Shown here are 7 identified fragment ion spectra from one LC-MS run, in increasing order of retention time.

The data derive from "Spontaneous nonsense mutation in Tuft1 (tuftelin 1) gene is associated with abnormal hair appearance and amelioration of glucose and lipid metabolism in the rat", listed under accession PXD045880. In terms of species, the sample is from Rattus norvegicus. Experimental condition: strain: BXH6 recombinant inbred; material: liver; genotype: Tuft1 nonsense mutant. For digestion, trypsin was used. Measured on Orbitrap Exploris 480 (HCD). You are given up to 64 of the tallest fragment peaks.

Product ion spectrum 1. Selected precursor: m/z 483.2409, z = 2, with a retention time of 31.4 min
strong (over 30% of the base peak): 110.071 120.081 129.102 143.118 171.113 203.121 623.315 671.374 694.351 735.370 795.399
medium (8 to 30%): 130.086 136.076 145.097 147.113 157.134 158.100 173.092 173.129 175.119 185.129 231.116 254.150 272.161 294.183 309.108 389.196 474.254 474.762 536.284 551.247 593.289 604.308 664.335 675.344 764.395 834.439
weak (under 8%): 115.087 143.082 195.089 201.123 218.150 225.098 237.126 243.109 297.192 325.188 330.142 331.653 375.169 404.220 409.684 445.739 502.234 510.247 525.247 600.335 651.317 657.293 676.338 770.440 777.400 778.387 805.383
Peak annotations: 147.11 -> y1, 551.25 -> y4, 664.34 -> y5, 735.37 -> y6, 834.44 -> y7, 231.12 -> b2, 129.10 -> y1-18, 130.09 -> y1-17, 600.34 -> y5-64, 671.37 -> y6-64, 770.44 -> y7-64, 203.12 -> a2
Matches:
  MVALM[Oxidation]QEK | 90%

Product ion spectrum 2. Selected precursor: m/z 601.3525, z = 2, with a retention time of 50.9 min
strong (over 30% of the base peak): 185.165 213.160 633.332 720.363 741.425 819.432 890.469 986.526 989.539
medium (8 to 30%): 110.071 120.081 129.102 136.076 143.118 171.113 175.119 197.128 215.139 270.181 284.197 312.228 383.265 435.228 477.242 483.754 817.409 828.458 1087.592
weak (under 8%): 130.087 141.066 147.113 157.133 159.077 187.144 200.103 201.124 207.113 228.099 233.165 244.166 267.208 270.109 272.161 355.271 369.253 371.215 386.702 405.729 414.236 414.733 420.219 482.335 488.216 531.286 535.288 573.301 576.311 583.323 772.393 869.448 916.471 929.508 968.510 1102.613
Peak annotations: 175.12 -> y1, 420.22 -> y4, 477.24 -> y5, 576.31 -> y6, 633.33 -> y7, 720.36 -> y8, 819.43 -> y9, 890.47 -> y10, 989.54 -> y11, 1102.61 -> y12, 213.16 -> b2, 312.23 -> b3, 383.27 -> b4, 482.34 -> b5, 185.17 -> a2, 355.27 -> a4, 141.07 -> internal GT-18, 143.12 -> internal VA-28, 159.08 -> internal GT, 171.11 -> internal VA, 270.18 -> internal VAV, 284.20 -> internal LVA
Matches:
  VLVAVSGVGSGTR | 99%

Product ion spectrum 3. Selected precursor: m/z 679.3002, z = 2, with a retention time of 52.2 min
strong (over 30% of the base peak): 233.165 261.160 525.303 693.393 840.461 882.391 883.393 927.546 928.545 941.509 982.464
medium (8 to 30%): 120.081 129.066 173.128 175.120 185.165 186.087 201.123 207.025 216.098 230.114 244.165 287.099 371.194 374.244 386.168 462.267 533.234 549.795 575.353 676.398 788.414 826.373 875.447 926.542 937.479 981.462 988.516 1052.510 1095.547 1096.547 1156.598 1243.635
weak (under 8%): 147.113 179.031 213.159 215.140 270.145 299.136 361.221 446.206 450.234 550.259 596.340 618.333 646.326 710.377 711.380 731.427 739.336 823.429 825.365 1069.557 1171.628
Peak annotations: 175.12 -> y1, 361.22 -> y3, 462.27 -> y4, 575.35 -> y5, 676.40 -> y6, 823.43 -> y7, 937.48 -> y8, 1052.51 -> y9, 207.03 -> b2, 179.03 -> a2
Matches:
  GC[Methylthio]VDNM[Oxidation]TLTVSR | 90%

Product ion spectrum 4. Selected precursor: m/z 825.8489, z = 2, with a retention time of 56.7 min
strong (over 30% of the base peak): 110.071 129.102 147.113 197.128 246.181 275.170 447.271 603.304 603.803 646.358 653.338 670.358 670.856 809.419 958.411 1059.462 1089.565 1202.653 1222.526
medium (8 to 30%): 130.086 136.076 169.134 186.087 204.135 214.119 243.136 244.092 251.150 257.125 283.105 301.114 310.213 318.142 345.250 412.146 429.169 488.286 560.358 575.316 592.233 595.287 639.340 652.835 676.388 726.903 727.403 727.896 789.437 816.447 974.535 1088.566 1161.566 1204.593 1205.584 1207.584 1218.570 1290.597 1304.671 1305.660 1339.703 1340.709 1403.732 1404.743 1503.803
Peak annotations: 147.11 -> y1, 204.14 -> y2, 275.17 -> y3, 488.29 -> y5, 575.32 -> y6, 646.36 -> y7, 809.42 -> y8, 958.41 -> y9, 1059.46 -> y10, 1222.53 -> y11, 244.09 -> b3, 301.11 -> b4, 429.17 -> b5, 592.23 -> b6, 129.10 -> y1-18, 130.09 -> y1-17, 283.11 -> b4-18, 412.15 -> b5-17, 257.13 -> internal AGQ, 136.08 -> immonium Y
Matches:
  GDAGQYTC[Methylthio]YASNVAGK | 99%

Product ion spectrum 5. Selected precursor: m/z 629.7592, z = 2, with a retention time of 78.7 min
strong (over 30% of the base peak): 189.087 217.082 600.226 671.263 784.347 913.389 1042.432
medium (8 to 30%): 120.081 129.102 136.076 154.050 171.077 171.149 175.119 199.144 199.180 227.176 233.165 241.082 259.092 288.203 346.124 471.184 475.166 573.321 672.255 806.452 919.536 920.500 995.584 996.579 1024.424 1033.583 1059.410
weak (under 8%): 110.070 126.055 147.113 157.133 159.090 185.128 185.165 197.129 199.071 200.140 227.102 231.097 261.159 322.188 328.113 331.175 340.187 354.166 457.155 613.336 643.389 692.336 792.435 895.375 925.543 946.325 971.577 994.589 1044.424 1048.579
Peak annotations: 175.12 -> y1, 322.19 -> y2, 471.18 -> y3, 600.23 -> y4, 671.26 -> y5, 784.35 -> y6, 913.39 -> y7, 1042.43 -> y8, 217.08 -> b2, 346.12 -> b3, 475.17 -> b4, 895.38 -> y7-18, 1024.42 -> y8-18, 199.07 -> b2-18, 328.11 -> b3-18, 457.16 -> b4-18, 189.09 -> a2, 157.13 -> internal LA-28, 185.13 -> internal LA, 231.10 -> internal EE-28, 241.08 -> internal EE-18, 259.09 -> internal EE, 120.08 -> immonium F
Matches:
  SEEELAEC[Methylthio]FR | 99%
Probably mixed in: LPEIYVQLQR, 2+, precursor 629.86. Ions: 340.19 -> b3, 643.39 -> y5, 806.45 -> y6, 919.54 -> y7, 1048.58 -> y8

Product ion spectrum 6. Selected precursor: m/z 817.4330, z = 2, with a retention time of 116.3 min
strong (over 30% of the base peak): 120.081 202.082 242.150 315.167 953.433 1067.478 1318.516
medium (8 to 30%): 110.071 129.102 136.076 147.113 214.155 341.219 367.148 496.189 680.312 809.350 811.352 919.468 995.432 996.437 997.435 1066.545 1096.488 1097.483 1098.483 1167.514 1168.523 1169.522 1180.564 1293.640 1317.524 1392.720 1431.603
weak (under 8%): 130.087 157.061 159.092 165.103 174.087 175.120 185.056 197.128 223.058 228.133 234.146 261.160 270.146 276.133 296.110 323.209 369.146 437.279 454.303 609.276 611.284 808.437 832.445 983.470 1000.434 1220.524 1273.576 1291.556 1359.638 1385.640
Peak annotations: 175.12 -> y1, 953.43 -> y8, 1067.48 -> y9, 1180.56 -> y10, 1293.64 -> y11, 1392.72 -> y12, 242.15 -> b2, 341.22 -> b3, 454.30 -> b4, 323.21 -> b3-18, 437.28 -> b4-17, 214.16 -> a2, 808.44 -> precursor-18^2, 136.08 -> immonium Y
Matches:
  QLVLLNPYAALC[Methylthio]NR | 90%
Probably mixed in: SNLC[Methylthio]ATWEALEAC[Methylthio]K, 2+, precursor 815.85. Ions: 147.11 -> y1, 202.08 -> b2, 296.11 -> y2, 315.17 -> b3, 367.15 -> y3, 496.19 -> y4, 609.28 -> y5, 680.31 -> y6, 809.35 -> y7, 995.43 -> y8, 1096.49 -> y9, 1167.51 -> y10

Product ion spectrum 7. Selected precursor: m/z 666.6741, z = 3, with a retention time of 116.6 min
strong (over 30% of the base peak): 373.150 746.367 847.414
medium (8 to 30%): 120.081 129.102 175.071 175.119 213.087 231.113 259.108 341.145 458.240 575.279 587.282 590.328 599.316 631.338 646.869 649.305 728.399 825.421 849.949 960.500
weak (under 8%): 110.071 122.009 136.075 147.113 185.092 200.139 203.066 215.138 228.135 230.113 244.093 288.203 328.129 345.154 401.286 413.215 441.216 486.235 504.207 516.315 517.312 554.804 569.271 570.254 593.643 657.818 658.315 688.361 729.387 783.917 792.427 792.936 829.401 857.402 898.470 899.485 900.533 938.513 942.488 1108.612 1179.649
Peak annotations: 147.11 -> y1, 575.28 -> y5, 688.36 -> y6, 825.42 -> y7, 413.22 -> y7^2, 938.51 -> y8, 1108.61 -> y10, 554.80 -> y10^2, 1179.65 -> y11, 590.33 -> y11^2, 646.87 -> y12^2, 728.40 -> y13^2, 792.43 -> y14^2, 849.95 -> y15^2, 898.47 -> y16^2, 599.32 -> y16^3, 203.07 -> b2, 129.10 -> y1-18, 486.24 -> y4-18, 783.92 -> y14-17^2, 175.07 -> a2, 341.15 -> internal PDQ, 504.21 -> internal PDQY, 110.07 -> immonium H, 136.08 -> immonium Y, 792.94 -> y14^2 isotope
Matches:
  DSPDQYLAGLLHLAENNK | 99%